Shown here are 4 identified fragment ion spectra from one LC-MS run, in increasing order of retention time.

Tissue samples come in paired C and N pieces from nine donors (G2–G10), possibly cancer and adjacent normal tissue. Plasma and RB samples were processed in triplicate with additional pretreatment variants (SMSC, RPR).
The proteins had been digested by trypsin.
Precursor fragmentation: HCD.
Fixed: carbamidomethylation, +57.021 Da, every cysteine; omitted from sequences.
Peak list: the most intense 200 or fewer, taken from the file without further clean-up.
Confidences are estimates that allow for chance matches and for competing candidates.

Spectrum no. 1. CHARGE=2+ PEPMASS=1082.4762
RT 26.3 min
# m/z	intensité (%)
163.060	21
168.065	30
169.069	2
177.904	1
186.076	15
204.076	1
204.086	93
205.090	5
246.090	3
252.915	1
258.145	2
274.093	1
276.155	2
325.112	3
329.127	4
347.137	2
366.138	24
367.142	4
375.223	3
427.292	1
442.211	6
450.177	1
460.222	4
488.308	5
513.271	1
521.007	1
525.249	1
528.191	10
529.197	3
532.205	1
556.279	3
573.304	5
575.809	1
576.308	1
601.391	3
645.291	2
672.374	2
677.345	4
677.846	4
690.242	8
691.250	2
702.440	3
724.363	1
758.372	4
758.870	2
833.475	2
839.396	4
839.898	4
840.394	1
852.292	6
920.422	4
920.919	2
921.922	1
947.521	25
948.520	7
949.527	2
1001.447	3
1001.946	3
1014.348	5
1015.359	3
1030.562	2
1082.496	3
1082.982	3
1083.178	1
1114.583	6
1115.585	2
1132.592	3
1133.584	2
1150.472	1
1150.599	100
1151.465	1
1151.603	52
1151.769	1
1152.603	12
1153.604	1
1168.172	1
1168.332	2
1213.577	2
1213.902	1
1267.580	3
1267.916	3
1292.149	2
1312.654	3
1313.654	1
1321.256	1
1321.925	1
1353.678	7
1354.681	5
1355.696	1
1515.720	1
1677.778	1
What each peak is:
mz,ion
276.155,y2
375.223,y3
488.308,y4
601.391,y5
702.440,y6
833.475,y7
246.090,b2
347.137,b3
460.222,b4
573.304,b5
672.374,b6
258.145,y2-H2O
329.127,b3-H2O
442.211,b4-H2O
556.279,b5-NH3
168.065,HexNAc-2H2O
186.076,HexNAc-H2O
204.086,HexNAc
366.138,HexHexNAc
528.191,Hex2HexNAc
575.809,Y1²⁺
677.345,Y2²⁺
758.372,Y3²⁺
839.396,Y4²⁺
920.422,Y5²⁺
947.521,Y0
1150.599,Y1
1353.678,Y2
1515.720,Y3
1677.778,Y4
427.292,internal-TLLV
169.069,HexNAc-2H2O 13C
205.090,HexNAc 13C
367.142,HexHexNAc 13C
529.197,Hex2HexNAc 13C
576.308,Y1²⁺ 13C
677.846,Y2²⁺ 13C
758.870,Y3²⁺ 13C
839.898,Y4²⁺ 13C
840.394,Y4²⁺ 13C2
920.919,Y5²⁺ 13C
948.520,Y0 13C
949.527,Y0 13C2
1151.603,Y1 13C
1152.603,Y1 13C2
1153.604,Y1 13C3
1354.681,Y2 13C
1355.696,Y2 13C2
Putative peptide: N(HexNAc2Hex5)MTLLVEK (prob. 0.90)
Theoretical neutral mass: 2162.9386 Da
Precursor error: -0.4 ppm
Order taken from the database: E7-K8

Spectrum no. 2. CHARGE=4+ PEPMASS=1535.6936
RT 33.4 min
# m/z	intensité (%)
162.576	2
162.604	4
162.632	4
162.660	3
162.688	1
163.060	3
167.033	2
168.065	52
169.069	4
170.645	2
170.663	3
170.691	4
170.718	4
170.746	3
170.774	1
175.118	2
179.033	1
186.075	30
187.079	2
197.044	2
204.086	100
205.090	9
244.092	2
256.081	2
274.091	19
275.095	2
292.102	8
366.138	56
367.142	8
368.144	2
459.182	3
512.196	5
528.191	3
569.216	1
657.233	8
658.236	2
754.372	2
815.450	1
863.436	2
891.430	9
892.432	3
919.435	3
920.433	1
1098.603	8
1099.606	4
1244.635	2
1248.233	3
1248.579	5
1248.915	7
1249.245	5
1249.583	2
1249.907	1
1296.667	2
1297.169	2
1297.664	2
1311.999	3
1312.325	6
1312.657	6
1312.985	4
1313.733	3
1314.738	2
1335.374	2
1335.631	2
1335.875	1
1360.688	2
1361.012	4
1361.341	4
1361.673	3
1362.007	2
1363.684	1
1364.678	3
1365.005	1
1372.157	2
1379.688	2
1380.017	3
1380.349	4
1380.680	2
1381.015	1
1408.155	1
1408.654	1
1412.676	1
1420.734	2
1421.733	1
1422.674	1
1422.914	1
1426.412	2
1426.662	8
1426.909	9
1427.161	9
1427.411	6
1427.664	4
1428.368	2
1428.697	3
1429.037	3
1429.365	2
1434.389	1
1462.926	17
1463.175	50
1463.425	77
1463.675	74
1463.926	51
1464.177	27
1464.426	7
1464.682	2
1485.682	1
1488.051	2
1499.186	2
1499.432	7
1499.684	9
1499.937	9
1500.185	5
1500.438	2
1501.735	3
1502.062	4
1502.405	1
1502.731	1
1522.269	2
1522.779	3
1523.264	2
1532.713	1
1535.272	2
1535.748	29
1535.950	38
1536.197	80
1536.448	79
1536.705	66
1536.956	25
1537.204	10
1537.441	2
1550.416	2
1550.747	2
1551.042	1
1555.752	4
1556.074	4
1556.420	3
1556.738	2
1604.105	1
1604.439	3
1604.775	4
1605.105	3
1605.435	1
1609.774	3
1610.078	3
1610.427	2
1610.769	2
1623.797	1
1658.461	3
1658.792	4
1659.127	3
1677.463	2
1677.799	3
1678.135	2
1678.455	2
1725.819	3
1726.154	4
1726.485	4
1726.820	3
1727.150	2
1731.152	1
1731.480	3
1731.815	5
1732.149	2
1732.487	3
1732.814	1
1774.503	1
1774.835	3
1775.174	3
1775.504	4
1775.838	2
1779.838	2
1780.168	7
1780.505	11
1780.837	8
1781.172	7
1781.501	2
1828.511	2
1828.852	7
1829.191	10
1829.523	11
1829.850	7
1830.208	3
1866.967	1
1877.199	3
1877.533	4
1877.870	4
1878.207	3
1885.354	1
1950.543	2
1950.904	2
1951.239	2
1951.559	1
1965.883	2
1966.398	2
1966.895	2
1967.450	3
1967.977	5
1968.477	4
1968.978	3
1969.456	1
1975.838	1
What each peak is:
mz,ion
175.118,y1
815.450,y6
1098.603,y9
1313.733,y11
1420.734,y27²⁺
244.092,b2
459.182,b4
754.372,b7
891.430,b8
863.436,a8
168.065,HexNAc-2H2O
186.075,HexNAc-H2O
204.086,HexNAc
274.091,NeuAc-H2O
292.102,NeuAc
366.138,HexHexNAc
512.196,HexHexNAcFuc
528.191,Hex2HexNAc
657.233,HexHexNAcNeuAc
1311.999,Y1³⁺
1360.688,Y1+Fuc³⁺
1379.688,Y2³⁺
1428.368,Y2+Fuc³⁺
169.069,HexNAc-2H2O 13C
187.079,HexNAc-H2O 13C
205.090,HexNAc 13C
275.095,NeuAc-H2O 13C
367.142,HexHexNAc 13C
368.144,HexHexNAc 13C2
658.236,HexHexNAcNeuAc 13C
892.432,b8 13C
1099.606,y9 13C
1312.325,Y1³⁺ 13C
1312.657,Y1³⁺ 13C2
1312.985,Y1³⁺ 13C3
1314.738,y11 13C
1361.012,Y1+Fuc³⁺ 13C
1361.341,Y1+Fuc³⁺ 13C2
1361.673,Y1+Fuc³⁺ 13C3
1380.017,Y2³⁺ 13C
1380.349,Y2³⁺ 13C2
1380.680,Y2³⁺ 13C3
1428.697,Y2+Fuc³⁺ 13C
1429.037,Y2+Fuc³⁺ 13C2
1429.365,Y2+Fuc³⁺ 13C3
Putative peptide: DQNTPVVHPPPTPGSCGHGGVVNISKPSVVQLNWR plus an N-glycan near 2409 Da; its composition is open (prob. 0.90)

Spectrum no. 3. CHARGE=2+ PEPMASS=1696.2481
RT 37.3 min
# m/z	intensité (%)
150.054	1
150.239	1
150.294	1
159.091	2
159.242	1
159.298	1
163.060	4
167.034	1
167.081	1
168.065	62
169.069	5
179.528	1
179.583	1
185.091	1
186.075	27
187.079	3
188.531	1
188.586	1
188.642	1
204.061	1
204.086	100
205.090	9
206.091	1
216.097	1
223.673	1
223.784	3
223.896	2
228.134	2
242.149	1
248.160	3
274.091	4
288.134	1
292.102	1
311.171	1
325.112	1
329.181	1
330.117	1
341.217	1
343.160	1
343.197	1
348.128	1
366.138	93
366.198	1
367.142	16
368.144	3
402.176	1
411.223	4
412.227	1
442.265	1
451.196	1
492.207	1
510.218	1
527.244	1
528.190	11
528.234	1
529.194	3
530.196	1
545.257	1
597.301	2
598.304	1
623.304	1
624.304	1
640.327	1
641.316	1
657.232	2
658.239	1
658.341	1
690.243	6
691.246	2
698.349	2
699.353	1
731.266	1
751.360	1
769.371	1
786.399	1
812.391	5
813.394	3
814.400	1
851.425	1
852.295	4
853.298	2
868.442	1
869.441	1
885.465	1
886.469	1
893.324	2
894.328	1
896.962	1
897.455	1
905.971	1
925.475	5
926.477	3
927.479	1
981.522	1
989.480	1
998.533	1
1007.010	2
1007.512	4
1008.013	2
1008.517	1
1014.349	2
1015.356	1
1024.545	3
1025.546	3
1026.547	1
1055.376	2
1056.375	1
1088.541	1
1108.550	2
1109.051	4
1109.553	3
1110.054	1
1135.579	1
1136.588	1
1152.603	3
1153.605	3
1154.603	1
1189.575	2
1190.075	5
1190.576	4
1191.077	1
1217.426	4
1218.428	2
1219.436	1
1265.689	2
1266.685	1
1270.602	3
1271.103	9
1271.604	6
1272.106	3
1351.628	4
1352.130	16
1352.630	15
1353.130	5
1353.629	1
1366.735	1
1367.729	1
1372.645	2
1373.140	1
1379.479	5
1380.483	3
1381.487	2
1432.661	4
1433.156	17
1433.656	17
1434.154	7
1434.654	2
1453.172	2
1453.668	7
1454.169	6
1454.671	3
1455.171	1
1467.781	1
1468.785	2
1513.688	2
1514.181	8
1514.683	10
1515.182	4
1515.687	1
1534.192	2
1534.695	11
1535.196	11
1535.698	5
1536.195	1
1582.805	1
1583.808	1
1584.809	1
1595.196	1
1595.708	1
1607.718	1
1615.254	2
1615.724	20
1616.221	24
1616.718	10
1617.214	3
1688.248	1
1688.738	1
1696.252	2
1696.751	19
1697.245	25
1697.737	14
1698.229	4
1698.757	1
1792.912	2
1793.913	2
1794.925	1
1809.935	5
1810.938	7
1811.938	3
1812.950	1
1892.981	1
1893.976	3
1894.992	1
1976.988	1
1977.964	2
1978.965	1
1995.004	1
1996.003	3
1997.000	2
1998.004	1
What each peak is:
mz,ion
248.160,y2
411.223,y3
597.301,y4
698.349,y5
812.391,y6
925.475,y7
1024.545,y8
1152.603,y9
1265.689,y10
1366.735,y11
1467.781,y12
1582.805,y13
228.134,b2
658.341,b6
885.465,b8
1007.512,y8-NH3
527.244,b5-H2O
769.371,b7-NH3
868.442,b8-NH3
168.065,HexNAc-2H2O
186.075,HexNAc-H2O
204.086,HexNAc
366.138,HexHexNAc
528.190,Hex2HexNAc
1007.010,Y1²⁺
1108.550,Y2²⁺
1189.575,Y3²⁺
1270.602,Y4²⁺
1351.628,Y5²⁺
1809.935,Y0
1696.252,precursor²⁺
216.097,internal-NT
242.149,internal-LQ
288.134,internal-TW
311.171,internal-LNT-H2O
329.181,internal-LNT
341.217,internal-LQV
343.197,internal-TLQ
402.176,internal-NTW
442.265,internal-TLQV
451.196,internal-TWY
159.091,imm(W)
169.069,HexNAc-2H2O 13C
187.079,HexNAc-H2O 13C
205.090,HexNAc 13C
206.091,HexNAc 13C2
367.142,HexHexNAc 13C
368.144,HexHexNAc 13C2
412.227,y3 13C
529.194,Hex2HexNAc 13C
530.196,Hex2HexNAc 13C2
598.304,y4 13C
699.353,y5 13C
813.394,y6 13C
814.400,y6 13C2
869.441,b8-NH3 13C
886.469,b8 13C
926.477,y7 13C
927.479,y7 13C2
1008.517,y8-NH3 13C
1025.546,y8 13C
1026.547,y8 13C2
1153.605,y9 13C
1154.603,y9 13C2
1190.075,Y3²⁺ 13C
1190.576,Y3²⁺ 13C2
1191.077,Y3²⁺ 13C3
1266.685,y10 13C
1271.103,Y4²⁺ 13C
1271.604,Y4²⁺ 13C2
1272.106,Y4²⁺ 13C3
1367.729,y11 13C
1468.785,y12 13C
1583.808,y13 13C
1584.809,y13 13C2
1810.938,Y0 13C
1811.938,Y0 13C2
1812.950,Y0 13C3
Putative peptide: LNDTTLQVLNTWYTK plus an N-glycan near 1582 Da; its composition is open (prob. 0.90)

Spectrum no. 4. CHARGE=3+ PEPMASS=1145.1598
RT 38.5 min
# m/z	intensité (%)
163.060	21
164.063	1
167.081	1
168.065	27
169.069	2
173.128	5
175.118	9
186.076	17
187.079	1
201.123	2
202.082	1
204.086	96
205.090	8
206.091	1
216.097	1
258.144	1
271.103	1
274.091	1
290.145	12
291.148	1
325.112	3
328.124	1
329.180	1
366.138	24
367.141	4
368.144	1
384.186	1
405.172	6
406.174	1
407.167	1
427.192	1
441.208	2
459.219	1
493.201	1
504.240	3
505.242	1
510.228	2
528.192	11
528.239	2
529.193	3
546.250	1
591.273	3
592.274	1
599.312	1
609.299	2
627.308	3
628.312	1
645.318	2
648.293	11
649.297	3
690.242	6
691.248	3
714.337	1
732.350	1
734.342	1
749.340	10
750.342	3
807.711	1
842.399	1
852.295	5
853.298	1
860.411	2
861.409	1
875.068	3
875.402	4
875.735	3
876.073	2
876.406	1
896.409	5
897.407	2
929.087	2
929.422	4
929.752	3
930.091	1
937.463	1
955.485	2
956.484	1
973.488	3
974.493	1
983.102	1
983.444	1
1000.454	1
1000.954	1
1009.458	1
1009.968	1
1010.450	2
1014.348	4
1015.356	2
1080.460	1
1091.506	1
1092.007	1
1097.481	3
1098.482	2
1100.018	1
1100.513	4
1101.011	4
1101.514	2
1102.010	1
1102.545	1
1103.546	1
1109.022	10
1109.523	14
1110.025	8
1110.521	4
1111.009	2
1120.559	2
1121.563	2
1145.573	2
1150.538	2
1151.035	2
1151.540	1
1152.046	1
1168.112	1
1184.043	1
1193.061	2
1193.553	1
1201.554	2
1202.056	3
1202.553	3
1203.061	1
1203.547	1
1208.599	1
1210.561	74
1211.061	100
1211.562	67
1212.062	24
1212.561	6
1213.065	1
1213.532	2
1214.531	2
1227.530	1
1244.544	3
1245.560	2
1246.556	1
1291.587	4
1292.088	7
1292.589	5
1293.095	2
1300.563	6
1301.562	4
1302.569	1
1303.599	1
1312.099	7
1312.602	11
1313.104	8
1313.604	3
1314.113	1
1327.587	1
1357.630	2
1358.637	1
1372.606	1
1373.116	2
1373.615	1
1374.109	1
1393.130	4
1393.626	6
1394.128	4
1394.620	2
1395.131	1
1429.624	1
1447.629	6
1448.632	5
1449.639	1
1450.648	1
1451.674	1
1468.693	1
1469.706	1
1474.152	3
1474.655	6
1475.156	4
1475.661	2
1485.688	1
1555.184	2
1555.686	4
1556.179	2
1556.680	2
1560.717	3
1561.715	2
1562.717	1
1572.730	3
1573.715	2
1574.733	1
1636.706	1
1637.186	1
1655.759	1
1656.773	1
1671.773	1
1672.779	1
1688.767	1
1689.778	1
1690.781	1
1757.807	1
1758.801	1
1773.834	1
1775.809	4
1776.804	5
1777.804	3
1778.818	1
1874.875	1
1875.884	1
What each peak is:
mz,ion
175.118,y1
290.145,y2
405.172,y3
504.240,y4
591.273,y5
648.293,y6
749.340,y7
896.409,y8
1010.450,y9
1097.481,y10
1244.544,y11
1357.630,y12
1485.688,y13
1572.730,y14
201.123,b2
645.318,b8
732.350,b9
860.411,b10
973.488,b11
1120.559,b12
1468.693,b15
1080.460,y10-NH3
1227.530,y11-NH3
1000.454,y20-NH3²⁺
441.208,b6-H2O
528.239,b7-H2O
627.308,b8-H2O
714.337,b9-H2O
842.399,b10-H2O
955.485,b11-H2O
1102.545,b12-H2O
173.128,a2
168.065,HexNAc-2H2O
186.076,HexNAc-H2O
204.086,HexNAc
366.138,HexHexNAc
528.192,Hex2HexNAc
875.068,Y2³⁺
929.087,Y3³⁺
1109.022,Y0²⁺
1210.561,Y1²⁺
1312.099,Y2²⁺
1393.130,Y3²⁺
1474.152,Y4²⁺
1555.184,Y5²⁺
202.082,internal-SN
216.097,internal-SQ
258.144,internal-LGS
329.180,internal-SQL
169.069,HexNAc-2H2O 13C
187.079,HexNAc-H2O 13C
205.090,HexNAc 13C
206.091,HexNAc 13C2
291.148,y2 13C
367.141,HexHexNAc 13C
368.144,HexHexNAc 13C2
406.174,y3 13C
505.242,y4 13C
529.193,Hex2HexNAc 13C
592.274,y5 13C
628.312,b8-H2O 13C
649.297,y6 13C
750.342,y7 13C
861.409,b10 13C
875.402,Y2³⁺ 13C
875.735,Y2³⁺ 13C2
876.073,Y2³⁺ 13C3
897.407,y8 13C
929.422,Y3³⁺ 13C
929.752,Y3³⁺ 13C2
930.091,Y3³⁺ 13C3
956.484,b11-H2O 13C
974.493,b11 13C
1000.954,y20-NH3²⁺ 13C
1098.482,y10 13C
1103.546,b12-H2O 13C
1109.523,Y0²⁺ 13C
1110.025,Y0²⁺ 13C2
1110.521,Y0²⁺ 13C3
1121.563,b12 13C
1211.061,Y1²⁺ 13C
1211.562,Y1²⁺ 13C2
1212.062,Y1²⁺ 13C3
1312.602,Y2²⁺ 13C
1313.104,Y2²⁺ 13C2
1313.604,Y2²⁺ 13C3
1358.637,y12 13C
1393.626,Y3²⁺ 13C
1394.128,Y3²⁺ 13C2
1394.620,Y3²⁺ 13C3
1469.706,b15 13C
1474.655,Y4²⁺ 13C
1475.156,Y4²⁺ 13C2
1475.661,Y4²⁺ 13C3
1555.686,Y5²⁺ 13C
1556.179,Y5²⁺ 13C2
1556.680,Y5²⁺ 13C3
Putative peptide: SLGSGGSVSQLFSN(HexNAc2Hex5)FTGSVDDR (prob. 0.90)
Theoretical neutral mass: 3432.4574 Da
Precursor error: +0.0 ppm
Order taken from the database: S1-L2, G3-V8